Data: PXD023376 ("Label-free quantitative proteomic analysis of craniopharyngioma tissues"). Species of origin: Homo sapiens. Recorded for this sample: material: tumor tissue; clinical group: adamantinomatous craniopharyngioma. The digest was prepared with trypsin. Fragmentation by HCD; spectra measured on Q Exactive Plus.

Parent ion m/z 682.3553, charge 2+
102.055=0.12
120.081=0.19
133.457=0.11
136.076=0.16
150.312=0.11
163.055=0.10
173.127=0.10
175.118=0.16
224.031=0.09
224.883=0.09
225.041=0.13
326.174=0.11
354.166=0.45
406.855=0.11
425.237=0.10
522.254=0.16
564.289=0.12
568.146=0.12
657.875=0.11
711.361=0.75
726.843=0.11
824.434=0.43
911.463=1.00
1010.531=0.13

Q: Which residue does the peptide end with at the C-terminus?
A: Arginine (R)

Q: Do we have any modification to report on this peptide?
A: Yes, namely cyclisation to pyroglutamate on the N-terminus.

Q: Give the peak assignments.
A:
mz,ion
175.118,y_1 +R
564.289,y_5
711.361,y_6 +F
824.434,y_7 +L
911.463,y_8 +S
1010.531,y_9 +V
354.166,b_3 +(pyro)-QEI
522.254,b_5-H2O
326.174,a_3
102.055,imm E
120.081,imm F

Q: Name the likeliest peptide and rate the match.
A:
* (pyro)-QEIVSLFNAFGR, 99%